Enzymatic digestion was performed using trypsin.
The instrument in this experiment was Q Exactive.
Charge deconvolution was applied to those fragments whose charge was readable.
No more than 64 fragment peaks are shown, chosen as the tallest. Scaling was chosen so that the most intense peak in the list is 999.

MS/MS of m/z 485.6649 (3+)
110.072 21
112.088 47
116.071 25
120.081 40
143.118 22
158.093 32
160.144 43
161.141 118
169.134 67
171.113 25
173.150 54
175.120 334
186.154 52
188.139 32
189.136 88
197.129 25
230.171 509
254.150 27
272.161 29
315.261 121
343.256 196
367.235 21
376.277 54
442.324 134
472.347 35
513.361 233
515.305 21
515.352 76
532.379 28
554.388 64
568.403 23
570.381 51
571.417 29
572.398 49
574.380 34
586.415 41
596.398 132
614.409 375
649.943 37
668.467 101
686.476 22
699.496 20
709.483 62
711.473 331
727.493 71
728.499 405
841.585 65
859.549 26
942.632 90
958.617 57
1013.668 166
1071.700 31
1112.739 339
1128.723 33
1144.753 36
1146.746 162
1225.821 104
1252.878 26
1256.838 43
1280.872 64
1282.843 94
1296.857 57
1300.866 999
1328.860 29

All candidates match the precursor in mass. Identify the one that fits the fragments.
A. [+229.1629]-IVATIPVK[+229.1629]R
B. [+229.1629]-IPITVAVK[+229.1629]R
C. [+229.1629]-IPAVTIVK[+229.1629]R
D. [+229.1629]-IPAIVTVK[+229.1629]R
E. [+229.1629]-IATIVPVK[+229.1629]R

A, which is [+229.1629]-IVATIPVK[+229.1629]R. How many b and y ions match? 13 for A, 5 for B, 6 for C, 5 for D and 7 for E.

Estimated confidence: 99%
Fragment assignments:
tag ion	230.171
y4	728.499
b4	614.409
y8	1112.739
y1	175.120
y4-NH3	711.473
b3	513.361
b1	343.256
y7	1013.668
b2	442.324
b4-H2O	596.398
a1	315.261
y6	942.632
y2-NH3	515.352
b5	727.493
PV-CO internal	169.134
y5	841.585
PVK[+229.1629] internal	554.388
b8	1280.872
b5-H2O	709.483
immonium R-NH3	112.088
a4	586.415
y1-NH3	158.093
VAT internal	272.161
y2	532.379
VAT-H2O internal	254.150
a8	1252.878
PV internal	197.129
VA internal	171.113
VA-CO internal	143.118
a5	699.496